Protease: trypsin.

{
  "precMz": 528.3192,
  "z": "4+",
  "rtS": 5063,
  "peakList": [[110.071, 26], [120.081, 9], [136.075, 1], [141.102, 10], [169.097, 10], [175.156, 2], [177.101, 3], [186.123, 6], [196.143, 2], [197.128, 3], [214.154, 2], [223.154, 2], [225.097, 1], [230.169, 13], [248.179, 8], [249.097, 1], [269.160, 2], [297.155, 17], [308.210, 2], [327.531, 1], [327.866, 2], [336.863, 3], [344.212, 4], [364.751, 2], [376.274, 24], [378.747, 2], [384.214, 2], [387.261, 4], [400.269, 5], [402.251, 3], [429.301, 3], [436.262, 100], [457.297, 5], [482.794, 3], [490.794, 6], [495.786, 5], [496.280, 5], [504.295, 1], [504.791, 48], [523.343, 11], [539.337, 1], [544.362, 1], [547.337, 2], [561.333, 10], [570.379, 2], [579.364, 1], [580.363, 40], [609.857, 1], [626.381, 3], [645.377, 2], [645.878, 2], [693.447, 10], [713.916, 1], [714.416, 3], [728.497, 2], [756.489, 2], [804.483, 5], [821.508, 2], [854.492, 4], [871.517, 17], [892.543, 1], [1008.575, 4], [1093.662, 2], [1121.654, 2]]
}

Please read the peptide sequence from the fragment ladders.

The neutral mass calculated from the precursor m/z 528.3192 and charge 4+ is 2109.248 Da.

y series, read from the C-terminus, starting from water plus a proton (19.018):
y1 376.274: +357.256 = K(+229.16)
y2 523.343: +147.069 = F
y3 580.363: +57.020 = G
y4 693.447: +113.084 = L/I
y5 821.508: +128.061 = Q
y6 892.543: +71.035 = A
From the final y ion to the whole peptide (MH+): 1217.71 = a stretch of undetermined residues

b series, reading in from the N-terminus, initial value a proton (1.007):
b? 756.489: +755.482 = a stretch of undetermined residues
b? 871.517: +115.028 = D
b? 1008.575: +137.058 = H
b? 1121.654: +113.079 = L/I

b 1121.654 plus y 892.543 differs from the neutral mass plus two protons by 97.07 = P

Putting the steps together: <gap 755.482>DHLPAQLGFK[TMT6plex]. This is not a full sequence. Any L could be I.

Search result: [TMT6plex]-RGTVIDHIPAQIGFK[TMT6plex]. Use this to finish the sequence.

755.482 = [TMT6plex]-RGTVI (calculated 755.486)
Its calculated mass is 2109.246 Da, and the precursor gives 2109.248.

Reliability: 0.99
Annotated peaks: 110.07 (Imm-H); 120.08 (Imm-F); 141.10 (internal PA-CO); 169.10 (internal PA); 230.17 (whole tag); 297.16 (internal PAQ); 336.86 (b7 3+); 376.27 (y1); 378.75 (b5 2+); 436.26 (b6 2+); 495.79 (b7-H2O 2+); 496.28 (b7-NH3 2+); 504.79 (b7 2+); 523.34 (y2); 561.33 (b8 2+); 580.36 (y3); 609.86 (b9 2+); 626.38 (b4-NH3); 645.38 (b10 2+); 645.88 (b10 2+ 13C); 693.45 (y4); 728.50 (a5); 756.49 (b5); 804.48 (y5-NH3); 821.51 (y5); 854.49 (b6-NH3); 871.52 (b6); 892.54 (y6); 1008.58 (b7); 1093.66 (a8); 1121.65 (b8)